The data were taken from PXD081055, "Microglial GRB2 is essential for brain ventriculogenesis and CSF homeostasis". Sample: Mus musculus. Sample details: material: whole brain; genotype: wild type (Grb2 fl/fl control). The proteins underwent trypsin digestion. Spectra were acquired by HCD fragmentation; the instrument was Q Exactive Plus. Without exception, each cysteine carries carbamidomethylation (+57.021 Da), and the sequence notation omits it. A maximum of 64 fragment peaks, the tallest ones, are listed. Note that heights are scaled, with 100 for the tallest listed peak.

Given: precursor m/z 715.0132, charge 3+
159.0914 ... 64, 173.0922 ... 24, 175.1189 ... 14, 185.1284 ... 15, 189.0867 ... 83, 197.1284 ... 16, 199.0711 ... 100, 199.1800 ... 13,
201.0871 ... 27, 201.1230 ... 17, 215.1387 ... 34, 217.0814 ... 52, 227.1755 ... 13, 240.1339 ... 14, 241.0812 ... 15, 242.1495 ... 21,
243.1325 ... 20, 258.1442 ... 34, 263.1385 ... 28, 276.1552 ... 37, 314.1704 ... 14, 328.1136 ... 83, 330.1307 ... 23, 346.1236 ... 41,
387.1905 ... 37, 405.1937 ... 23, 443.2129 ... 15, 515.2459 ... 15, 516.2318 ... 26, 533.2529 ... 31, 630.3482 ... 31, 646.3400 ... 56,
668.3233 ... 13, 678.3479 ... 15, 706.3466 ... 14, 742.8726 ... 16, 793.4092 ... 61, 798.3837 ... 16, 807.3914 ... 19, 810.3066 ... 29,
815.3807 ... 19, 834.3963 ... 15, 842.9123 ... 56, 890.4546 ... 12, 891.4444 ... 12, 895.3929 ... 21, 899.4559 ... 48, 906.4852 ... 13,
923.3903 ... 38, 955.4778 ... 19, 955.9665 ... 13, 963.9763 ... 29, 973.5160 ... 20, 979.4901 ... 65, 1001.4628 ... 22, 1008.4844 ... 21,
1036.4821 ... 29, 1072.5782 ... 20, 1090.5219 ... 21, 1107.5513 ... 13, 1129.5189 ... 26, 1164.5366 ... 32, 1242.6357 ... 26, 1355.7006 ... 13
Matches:
1. DTELAEELLQWFLQEEK with a sodium ion in place of a proton (+21.982 Da); the site is not settled [probable, 90%]
Observed mass: 2142.018 Da
What each peak is:
- 199.07: b(2)-H2O
- 328.11: b(3)-H2O
- 189.09: a(2)
- 979.49: y(7)
- 159.09: imm W
- 793.41: y(6)
- 646.34: y(5)
- 842.91: y(13)++
- 217.08: b(2)
- 899.46: y(14)++
- 346.12: b(3)
- 923.39: b(8)
- 276.16: y(2)
- 387.19: y(3)-H2O
- 215.14: EL-CO internal
- 258.14: y(2)-H2O
- 1164.54: b(10)
- 533.25: y(4)
- 810.31: b(7)
- 1036.48: b(9)
- 963.98: y(15)++
- 201.09: AE internal
- 516.23: y(4)-NH3
- 173.09: AE-CO internal
- 405.19: y(3)
- 1008.48: a(9)
- 242.15: LQ internal
- 1090.52: y(8)-NH3
- 243.13: EL internal
- 807.39: y(12)++
- 742.87: y(11)++
- 798.38: y(12)-H2O++
- 834.40: y(13)-NH3++
- 185.13: LA internal
- 515.25: y(4)-H2O
- 443.21: ELAE internal
- 314.17: ELA internal
- 1107.55: y(8)
- 227.18: LL internal
- 199.18: LL-CO internal
- 890.45: y(14)-H2O++